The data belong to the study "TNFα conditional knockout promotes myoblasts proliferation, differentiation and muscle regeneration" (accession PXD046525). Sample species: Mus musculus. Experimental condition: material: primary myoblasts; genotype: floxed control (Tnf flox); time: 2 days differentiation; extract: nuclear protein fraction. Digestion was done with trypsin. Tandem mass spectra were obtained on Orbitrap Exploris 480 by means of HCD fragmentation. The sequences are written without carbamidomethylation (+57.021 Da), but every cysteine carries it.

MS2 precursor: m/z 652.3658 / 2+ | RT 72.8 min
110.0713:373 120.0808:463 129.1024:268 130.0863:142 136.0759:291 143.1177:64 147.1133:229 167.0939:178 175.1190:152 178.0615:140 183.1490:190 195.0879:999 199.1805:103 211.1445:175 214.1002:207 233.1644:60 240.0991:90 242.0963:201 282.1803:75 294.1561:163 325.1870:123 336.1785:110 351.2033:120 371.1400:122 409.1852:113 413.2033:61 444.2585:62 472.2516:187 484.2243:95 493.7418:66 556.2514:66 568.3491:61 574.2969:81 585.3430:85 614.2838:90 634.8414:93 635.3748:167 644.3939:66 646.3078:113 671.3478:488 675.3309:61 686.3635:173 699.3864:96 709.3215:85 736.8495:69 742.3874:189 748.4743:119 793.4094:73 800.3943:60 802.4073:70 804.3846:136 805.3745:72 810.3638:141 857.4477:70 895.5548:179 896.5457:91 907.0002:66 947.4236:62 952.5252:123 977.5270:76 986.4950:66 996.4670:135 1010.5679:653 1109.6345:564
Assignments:
110.0713,H immonium
120.0808,F immonium
136.0759,Y immonium
167.0939,a2
175.1190,y1
195.0879,b2
294.1561,b3
409.1852,b4
556.2514,b5
748.4743,y6
1010.5679,y8
1109.6345,y9
First choice: GHVDFIYLALR
Assignment confidence: confident, 99%
PTMs: none
Calculated monoisotopic mass: 1302.7085 Da
Share of listed intensity explained: 40%
Bonds covered: 5 of 10
Protein: Evolutionarily conserved signaling intermediate in Toll pathway, mitochondrial (Ecsit, Q9QZH6)
Location: 105-115
Species: Mus musculus